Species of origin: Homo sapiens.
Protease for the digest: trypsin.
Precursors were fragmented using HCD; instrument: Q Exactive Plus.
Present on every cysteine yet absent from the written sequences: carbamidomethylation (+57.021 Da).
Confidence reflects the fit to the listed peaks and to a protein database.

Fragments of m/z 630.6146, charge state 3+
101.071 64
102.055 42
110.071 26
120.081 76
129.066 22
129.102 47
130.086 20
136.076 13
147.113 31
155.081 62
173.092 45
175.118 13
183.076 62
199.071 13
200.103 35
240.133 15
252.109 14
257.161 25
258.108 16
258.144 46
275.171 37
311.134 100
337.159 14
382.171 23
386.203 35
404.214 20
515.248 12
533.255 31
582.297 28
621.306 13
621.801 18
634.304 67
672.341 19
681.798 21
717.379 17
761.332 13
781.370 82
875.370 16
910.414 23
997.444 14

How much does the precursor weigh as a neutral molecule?
(m/z − 1.00728) × 3 = 1888.822 Da.

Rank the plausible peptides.
EAQAQHNNSEFTEEQK (99%)

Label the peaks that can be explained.
101.071  imm(Q)
102.055  a_1
110.071  imm(H)
120.081  imm(F)
129.102  y_1-H2O
130.086  y_1-NH3
147.113  y_1
173.092  a_2
183.076  b_2-H2O
200.103  int AQ
252.109  int HN
257.161  y_2-H2O
258.108  int EQ
258.144  y_2-NH3
275.171  y_2
311.134  b_3-H2O
337.159  int AQH
382.171  b_4-H2O
386.203  y_3-H2O
404.214  y_3
515.248  y_4-H2O
533.255  y_4
634.304  y_5
681.798  y_11++
761.332  b_7-H2O
781.370  y_6
875.370  b_8-H2O
910.414  y_7
997.444  y_8

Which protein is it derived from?
Axin interactor, dorsalization-associated protein (AIDA, Q96BJ3), residues 45 to 60.

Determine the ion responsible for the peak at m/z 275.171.
m/z 275.171 is identified as y_2, representing the last 2 residues (QK), charge 1+.

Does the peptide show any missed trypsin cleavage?
None.

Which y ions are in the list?
y1, y2, y3, y4, y5, y6, y7, y8 and y11.